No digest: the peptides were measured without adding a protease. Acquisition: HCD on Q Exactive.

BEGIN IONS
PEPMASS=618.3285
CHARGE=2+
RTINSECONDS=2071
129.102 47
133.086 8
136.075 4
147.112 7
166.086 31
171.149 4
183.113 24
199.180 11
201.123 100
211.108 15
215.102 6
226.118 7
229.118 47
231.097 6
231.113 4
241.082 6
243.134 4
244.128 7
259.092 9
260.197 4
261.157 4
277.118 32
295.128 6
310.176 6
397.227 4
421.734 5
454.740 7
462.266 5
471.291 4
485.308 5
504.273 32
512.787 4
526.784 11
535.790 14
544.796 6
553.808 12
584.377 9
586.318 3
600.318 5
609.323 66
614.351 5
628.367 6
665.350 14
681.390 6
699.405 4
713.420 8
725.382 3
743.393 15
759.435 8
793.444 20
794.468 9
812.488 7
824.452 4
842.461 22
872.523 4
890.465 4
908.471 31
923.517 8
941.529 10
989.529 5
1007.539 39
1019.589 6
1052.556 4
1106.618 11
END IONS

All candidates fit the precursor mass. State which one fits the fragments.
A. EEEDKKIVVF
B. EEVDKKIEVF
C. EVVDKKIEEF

Candidate C. A count of matched b and y ions gives 5 for A, 7 for B and 16 for C.

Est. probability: 99%
Annotation: {"166.086": "y_1", "201.123": "a_2", "211.108": "b_2-18", "215.102": "internal-VD", "229.118": "b_2", "231.097": "internal-EE-28", "241.082": "internal-EE-18", "243.134": "internal-IE", "244.128": "internal-DK", "259.092": "internal-EE", "277.118": "y_2-18", "295.128": "y_2", "310.176": "b_3-18", "397.227": "y_6^2", "454.740": "y_7^2", "462.266": "b_8-18^2", "471.291": "internal-VDKK", "485.308": "internal-DKKI", "504.273": "y_8^2", "526.784": "b_9-18^2", "535.790": "b_9^2", "553.808": "y_9^2", "609.323": "parent-18^2", "665.350": "y_5", "681.390": "b_6-18", "699.405": "b_6", "793.444": "y_6", "812.488": "b_7", "890.465": "y_7-18", "908.471": "y_7", "923.517": "b_8-18", "941.529": "b_8", "989.529": "y_8-18", "1007.539": "y_8", "1052.556": "b_9-18", "1106.618": "y_9"}